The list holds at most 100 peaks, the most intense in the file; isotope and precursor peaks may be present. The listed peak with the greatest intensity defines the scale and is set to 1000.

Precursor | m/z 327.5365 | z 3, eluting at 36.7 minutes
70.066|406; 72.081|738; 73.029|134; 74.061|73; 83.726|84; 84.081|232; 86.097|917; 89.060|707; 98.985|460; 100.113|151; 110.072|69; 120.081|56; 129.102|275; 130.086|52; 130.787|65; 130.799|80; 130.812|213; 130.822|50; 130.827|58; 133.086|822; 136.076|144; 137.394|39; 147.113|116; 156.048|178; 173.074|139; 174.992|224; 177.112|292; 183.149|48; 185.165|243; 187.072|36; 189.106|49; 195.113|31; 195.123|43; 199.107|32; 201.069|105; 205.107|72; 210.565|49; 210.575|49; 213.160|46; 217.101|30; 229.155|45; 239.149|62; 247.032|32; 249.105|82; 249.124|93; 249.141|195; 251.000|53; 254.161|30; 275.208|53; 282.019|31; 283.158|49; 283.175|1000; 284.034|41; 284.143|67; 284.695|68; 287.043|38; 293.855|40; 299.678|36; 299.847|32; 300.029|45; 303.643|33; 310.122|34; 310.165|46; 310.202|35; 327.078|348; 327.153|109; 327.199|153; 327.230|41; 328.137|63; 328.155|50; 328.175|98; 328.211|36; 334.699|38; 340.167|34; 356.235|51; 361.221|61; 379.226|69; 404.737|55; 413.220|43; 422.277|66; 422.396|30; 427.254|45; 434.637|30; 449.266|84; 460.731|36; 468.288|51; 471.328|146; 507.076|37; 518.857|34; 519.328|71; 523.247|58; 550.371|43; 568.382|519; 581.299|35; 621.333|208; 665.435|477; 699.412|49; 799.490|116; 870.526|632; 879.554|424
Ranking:
1) VLCPPPVKK (firm)
Modified residues: none
Molecular formula: C46H81N11O10S
Precursor error: -1.2 ppm
Explained intensity: 32%
Cleavages seen: 6 of 8
Observed mass: 979.588 Da
Order not shown by the fragments: V1-L2, P6-V7
Matched peaks: {"70.07": "immonium P", "72.08": "immonium V", "74.06": "y1++", "84.08": "immonium K-NH3", "86.10": "immonium L/I", "129.10": "y1-H2O+", "130.09": "y1-NH3+", "147.11": "y1+", "185.17": "a2+", "213.16": "b2+", "275.21": "y2+", "284.70": "y5++", "413.22": "b4+", "422.28": "internal-PPVK", "471.33": "y4+", "519.33": "internal-PPPVK", "568.38": "y5+", "665.44": "y6+"}

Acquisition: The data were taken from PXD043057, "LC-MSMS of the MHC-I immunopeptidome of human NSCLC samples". Source species: Homo sapiens. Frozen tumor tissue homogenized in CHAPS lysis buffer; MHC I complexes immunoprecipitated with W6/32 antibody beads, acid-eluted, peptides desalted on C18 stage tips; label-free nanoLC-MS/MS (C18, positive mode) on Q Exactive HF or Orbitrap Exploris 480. Sample conditions: material: lung tumor tissue; clinical group: non-small cell lung carcinoma; extract: MHC class I immunoprecipitation (W6/32), eluted peptides. Keep in mind that nobody digested this sample with a protease before measuring it.